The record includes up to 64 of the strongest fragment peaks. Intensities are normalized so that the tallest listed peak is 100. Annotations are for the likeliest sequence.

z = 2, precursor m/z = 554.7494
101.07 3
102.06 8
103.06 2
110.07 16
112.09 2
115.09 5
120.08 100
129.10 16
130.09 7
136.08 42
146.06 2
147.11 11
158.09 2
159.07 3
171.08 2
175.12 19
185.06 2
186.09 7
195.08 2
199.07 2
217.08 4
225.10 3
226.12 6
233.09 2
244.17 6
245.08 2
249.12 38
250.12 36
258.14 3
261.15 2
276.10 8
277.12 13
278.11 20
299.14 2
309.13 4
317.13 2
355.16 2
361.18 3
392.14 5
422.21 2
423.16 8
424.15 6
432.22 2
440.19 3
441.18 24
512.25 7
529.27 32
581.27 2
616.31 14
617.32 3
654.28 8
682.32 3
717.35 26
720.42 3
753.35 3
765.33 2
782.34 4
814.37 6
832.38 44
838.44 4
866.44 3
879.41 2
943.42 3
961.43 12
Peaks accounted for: 175.12 y1, 361.18 y3, 432.22 y4, 529.27 y5, 616.31 y6, 717.35 y7, 832.38 y8, 961.43 y9, 277.12 b2, 392.14 b3, 158.09 y1-NH3, 512.25 y5-NH3, 814.37 y8-H2O, 943.42 y9-H2O, 249.12 a2, 199.07 internal DT-H2O, 217.08 internal DT, 226.12 internal PAG, 245.08 internal ED, 355.16 internal PAGE, 102.06 imm E, 112.09 imm R-NH3, 120.08 imm F
Best candidate: FEDTSPAGER - very strong
Molecular formula: C46H69N13O19 | Calculated mass: 1107.4833 Da | Error: +0.9 ppm | Bond coverage: 8 of 9 | Species: Rattus norvegicus | Observed mass: 1107.484 Da

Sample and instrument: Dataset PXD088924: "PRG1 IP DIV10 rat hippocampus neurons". Sample origin: Rattus norvegicus. Sample conditions: material: primary hippocampal neurons, immunoprecipitate; time: 10 days in vitro. Digested with trypsin. The mass spectrometer was Q Exactive HF-X. Peaks come from MaxQuant's processed lists, in which most multiply charged fragments are given as 1+.